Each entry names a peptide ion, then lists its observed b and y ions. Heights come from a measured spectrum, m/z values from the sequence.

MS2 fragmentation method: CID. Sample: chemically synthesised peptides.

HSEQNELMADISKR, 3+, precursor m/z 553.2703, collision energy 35
(175.119,10%) "y1"; (225.098,9%) "b2"; (241.603,5%) "b4++"; (252.169,11%) "y4++"; (298.625,8%) "b5++"; (303.214,4%) "y2"; (309.682,15%) "y5++"; (345.201,20%) "y6++"; (354.141,12%) "b3"; (363.146,27%) "b6++"
(390.246,36%) "y3"; (410.721,44%) "y7++"; (419.688,16%) "b7++"; (467.263,27%) "y8++"; (482.199,15%) "b4"; (485.208,13%) "b8++"; (503.330,35%) "y4"; (520.727,24%) "b9++"; (531.784,25%) "y9++"; (578.240,7%) "b10++"
(596.242,26%) "b5"; (618.357,49%) "y5"; (652.835,8%) "y11++"; (678.298,2%) "b12++"; (689.394,100%) "y6"; (717.356,39%) "y12++"; (725.285,93%) "b6"; (760.872,94%) "y13++"; (820.435,98%) "y7"; (838.369,65%) "b7"
(933.519,13%) "y8"; (969.409,8%) "b8"; (1040.447,4%) "b9"; (1062.561,2%) "y9"; (1155.474,8%) "b10"; (1176.604,1%) "y10"; (1268.558,3%) "b11"; (1304.663,1%) "y11"

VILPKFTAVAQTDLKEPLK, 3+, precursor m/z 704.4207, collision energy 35
(213.160,4%) "b2"; (260.197,3%) "y2"; (276.199,2%) "b5++"; (326.244,4%) "b3"; (357.250,12%) "y3"; (364.239,3%) "y6++"; (400.257,3%) "b7++"; (421.753,3%) "y7++"; (423.297,2%) "b4"; (435.776,3%) "b8++"
(472.277,6%) "y8++"; (485.310,5%) "b9++"; (486.292,9%) "y4"; (520.829,3%) "b10++"; (536.306,5%) "y9++"; (551.392,3%) "b5"; (614.387,25%) "y5"; (621.359,10%) "y11++"; (635.382,8%) "b12++"; (692.895,31%) "b13++"
(707.401,3%) "y13++"; (727.471,10%) "y6"; (749.437,4%) "b14++"; (780.935,24%) "y14++"; (799.508,7%) "b7"; (813.485,9%) "b15++"; (842.498,14%) "y7"; (870.545,18%) "b8"; (878.006,24%) "b16++"; (893.509,100%) "y16++"
(926.533,11%) "b17++"; (943.546,17%) "y8"; (950.051,30%) "y17++"; (969.613,11%) "b9"; (983.075,20%) "b18++"; (1006.593,12%) "y18++"; (1040.650,7%) "b10"; (1071.604,4%) "y9"; (1142.642,5%) "y10"; (1168.709,1%) "b11"
(1241.710,1%) "y11"; (1312.747,1%) "y12"; (1384.783,1%) "b13"; (1413.795,1%) "y13"; (1497.868,1%) "b14"; (1625.963,1%) "b15"

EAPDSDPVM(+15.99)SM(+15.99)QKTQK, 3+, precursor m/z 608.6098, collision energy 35
(201.087,4%) "b2"; (275.171,1%) "y2"; (298.140,1%) "b3"; (316.690,1%) "y5++"; (376.219,2%) "y3"; (390.208,1%) "y6++"; (433.724,3%) "y7++"; (500.199,1%) "b5"; (504.314,1%) "y4"; (507.241,7%) "y8++"
(556.776,1%) "y9++"; (615.226,1%) "b6"; (632.373,1%) "y5"; (662.815,56%) "y11++"; (706.331,23%) "y12++"; (763.845,19%) "y13++"; (775.329,1%) "b14++"; (779.408,1%) "y6"; (812.371,100%) "y14++"; (839.358,1%) "b15++"
(847.890,1%) "y15++"; (866.440,1%) "y7"; (1013.475,1%) "y8"